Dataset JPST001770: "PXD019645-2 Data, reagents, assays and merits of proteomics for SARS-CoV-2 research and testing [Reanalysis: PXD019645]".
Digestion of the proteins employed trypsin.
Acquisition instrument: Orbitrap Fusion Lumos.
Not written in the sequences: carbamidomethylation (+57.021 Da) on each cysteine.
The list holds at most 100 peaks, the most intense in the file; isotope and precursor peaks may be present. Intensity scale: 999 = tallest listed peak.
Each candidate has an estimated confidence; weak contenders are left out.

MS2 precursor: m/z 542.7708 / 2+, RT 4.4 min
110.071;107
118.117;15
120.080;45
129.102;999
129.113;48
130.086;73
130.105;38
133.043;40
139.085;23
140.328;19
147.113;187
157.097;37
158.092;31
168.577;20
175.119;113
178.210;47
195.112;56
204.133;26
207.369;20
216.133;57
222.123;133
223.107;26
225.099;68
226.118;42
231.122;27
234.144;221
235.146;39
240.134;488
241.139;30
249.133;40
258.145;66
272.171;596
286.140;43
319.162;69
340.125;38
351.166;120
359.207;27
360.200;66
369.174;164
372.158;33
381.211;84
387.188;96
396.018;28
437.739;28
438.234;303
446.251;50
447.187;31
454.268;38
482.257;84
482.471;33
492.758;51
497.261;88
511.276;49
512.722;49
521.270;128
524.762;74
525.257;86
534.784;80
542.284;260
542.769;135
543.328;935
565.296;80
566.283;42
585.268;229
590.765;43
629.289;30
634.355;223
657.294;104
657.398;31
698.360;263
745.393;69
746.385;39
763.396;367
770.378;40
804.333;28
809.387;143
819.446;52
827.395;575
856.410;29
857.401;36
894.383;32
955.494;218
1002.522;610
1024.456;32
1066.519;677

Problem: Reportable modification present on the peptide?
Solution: Yes, list oxidation on M5.

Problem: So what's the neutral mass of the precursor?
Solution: 1083.527 Da, from (m/z − 1.00728) × 2.

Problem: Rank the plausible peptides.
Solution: {"EKELM[+15.9949]GFSK": "almost certain"}

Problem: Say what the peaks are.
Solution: y1-18 129.102; y7 827.395; b2-18 240.134; y7-64 763.396; y4 438.234; y6 698.360; y5 585.268; y6-64 634.355; y2 234.144; y8 955.494; y1 147.113; b3-18 369.174; y7-18 809.387; parent^2 542.769; y5-64 521.270; b3 387.188; b4-18 482.257; y3 381.211; y1-17 130.086; b2 258.145; y2-18 216.133; imm(F) 120.080; y2 13C 235.146; y1-18 13C 130.105; int ELM[+15.9949]G 447.187; b2-18 13C 241.139; b5-18 629.289

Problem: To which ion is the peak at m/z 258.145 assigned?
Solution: The peak at m/z 258.145 belongs to b2, i.e. the first 2 residues (EK), charge 1+.

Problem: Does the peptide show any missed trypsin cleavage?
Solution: 1 in total, after K2.